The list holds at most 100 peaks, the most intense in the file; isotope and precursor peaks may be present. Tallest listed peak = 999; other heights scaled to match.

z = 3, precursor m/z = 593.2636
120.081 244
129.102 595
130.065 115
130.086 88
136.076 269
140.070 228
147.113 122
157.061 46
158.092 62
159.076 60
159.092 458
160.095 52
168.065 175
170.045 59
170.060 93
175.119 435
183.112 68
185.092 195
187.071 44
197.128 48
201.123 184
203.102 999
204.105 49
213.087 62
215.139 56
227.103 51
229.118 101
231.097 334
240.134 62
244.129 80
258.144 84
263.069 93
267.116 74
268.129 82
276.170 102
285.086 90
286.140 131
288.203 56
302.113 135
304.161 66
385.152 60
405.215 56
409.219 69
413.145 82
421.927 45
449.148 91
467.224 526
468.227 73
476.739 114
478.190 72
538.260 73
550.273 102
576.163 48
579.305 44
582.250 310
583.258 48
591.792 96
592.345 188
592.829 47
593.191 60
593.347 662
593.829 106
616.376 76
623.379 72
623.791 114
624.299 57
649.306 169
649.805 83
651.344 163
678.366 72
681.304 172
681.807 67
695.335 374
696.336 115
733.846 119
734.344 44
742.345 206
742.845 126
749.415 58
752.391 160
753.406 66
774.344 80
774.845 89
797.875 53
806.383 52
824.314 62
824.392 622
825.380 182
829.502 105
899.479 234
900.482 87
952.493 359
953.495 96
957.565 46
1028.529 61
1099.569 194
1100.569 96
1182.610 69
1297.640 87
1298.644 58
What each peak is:
175.119 → y1
304.161 → y2
467.224 → y3
582.250 → y4
695.335 → y5
476.739 → y7²⁺
550.273 → y8²⁺
623.791 → y9²⁺
681.304 → y10²⁺
774.344 → y11²⁺
231.097 → b2
158.092 → y1-NH3
591.792 → y9-CH4SO²⁺
649.306 → y10-CH4SO²⁺
742.345 → y11-CH4SO²⁺
213.087 → b2-H2O
203.102 → a2
201.123 → int. LD-CO
229.118 → int. LD
240.134 → int. KE-H2O
258.144 → int. KE
263.069 → int. DM(ox)
276.170 → int. FK
302.113 → int. WD
405.215 → int. FKE
449.148 → int. WDM(ox)
120.081 → imm. F
136.076 → imm. Y
159.092 → imm. W
160.095 → imm. W 13C
204.105 → a2 13C
468.227 → y3 13C
583.258 → y4 13C
649.805 → y10-CH4SO²⁺ 13C
681.807 → y10²⁺ 13C
696.336 → y5 13C
742.845 → y11-CH4SO²⁺ 13C
774.845 → y11²⁺ 13C
Interpretation: TEWDM(ox)FKELDYER
Probability correct: 0.99
Alternative assignments: none found
PTMs: oxidation on M5
Precursor error: +1.4 ppm
Taxon: Homo sapiens
Neutral mass: 1776.769 Da
Order not fixed by the main ion series: T1-E2, K7-E8

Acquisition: The sample analysed here came from Homo sapiens. Experimental condition: clinical group: histologically normal; time: fetal; material: gut; extract: basic reversed-phase peptide fractionation; method: basic reversed-phase fractionation, LTQ Orbitrap Elite; fraction: 11. Fragmentation was carried out by HCD.